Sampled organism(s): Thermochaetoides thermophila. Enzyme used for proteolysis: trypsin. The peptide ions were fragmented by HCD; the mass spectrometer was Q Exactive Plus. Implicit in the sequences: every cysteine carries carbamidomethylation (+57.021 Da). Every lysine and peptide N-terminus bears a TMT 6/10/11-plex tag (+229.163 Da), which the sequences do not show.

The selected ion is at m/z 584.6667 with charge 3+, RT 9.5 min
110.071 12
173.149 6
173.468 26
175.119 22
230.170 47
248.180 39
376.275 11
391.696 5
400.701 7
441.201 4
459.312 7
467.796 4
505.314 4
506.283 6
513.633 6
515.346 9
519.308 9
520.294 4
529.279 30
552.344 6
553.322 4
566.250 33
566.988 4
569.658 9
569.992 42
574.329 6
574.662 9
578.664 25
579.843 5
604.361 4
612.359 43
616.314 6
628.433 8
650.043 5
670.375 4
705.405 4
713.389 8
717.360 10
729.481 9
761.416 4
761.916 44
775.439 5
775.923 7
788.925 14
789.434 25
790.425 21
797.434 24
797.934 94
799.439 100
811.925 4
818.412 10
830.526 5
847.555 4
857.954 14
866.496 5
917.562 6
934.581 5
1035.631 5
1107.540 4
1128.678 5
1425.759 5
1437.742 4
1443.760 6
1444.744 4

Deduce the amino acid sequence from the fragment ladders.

From precursor m/z 584.6667 and charge 3+, the neutral mass comes to 1750.978 Da.

y series read C-terminus first; origin at water plus a proton (19.018):
y1 175.119: +156.101 = R
y ion 847.555: +672.436 = residues not identified by this step
y ion 934.581: +87.026 = S
y ion 1035.631: +101.050 = T
y ion 1425.759: +390.128 = residues not identified by this step
MH+ exceeds the last y ion by 326.23, corresponding to P with the terminal +229.16

The b series is read from the N-terminus and starts from a proton (1.007):
b ion 529.279: +528.272 = residues not identified by this step
b ion 616.314: +87.035 = S
b ion 717.360: +101.046 = T
b ion 818.412: +101.052 = T
b ion 1107.540: +289.128 = residues not identified by this step
Remainder from the last b ion to MH+ minus water: 626.43 = residues not identified by this step

From b 529.279, y 1425.759 and the neutral mass: 202.05 = possibly D + S (order not shown)
From b 1107.540, y 847.555 and the neutral mass: 202.10 = perhaps T + T
From b 1107.540, y 175.119 and the neutral mass: 470.33 = possibly K(+229.16) + L/I (order not shown)

What the steps support is P{202.05}STTS{202.10}{470.33}R; they leave the rest open.

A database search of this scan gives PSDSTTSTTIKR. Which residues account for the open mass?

202.05: SD, 202.059 by calculation
202.10: TT, 202.095 by calculation
470.33: IK[+229.1629], 470.342 by calculation
Its calculated mass is 1750.983 Da, and the precursor gives 1750.978.

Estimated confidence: 0.99
Peaks accounted for: y1 (175.119) | intact tag (230.170) | y6++ (467.796) | y2-NH3 (515.346) | b3 (529.279) | parent-H2O+++ (578.664) | y9++ (612.359) | b4 (616.314) | y3-NH3 (628.433) | y11++ (713.389) | b5 (717.360) | y4-NH3 (729.481) | b11++ (789.434) | b6 (818.412) | y5-NH3 (830.526) | y5 (847.555) | y6-NH3 (917.562) | y6 (934.581) | y7 (1035.631) | b9 (1107.540) | y11 (1425.759)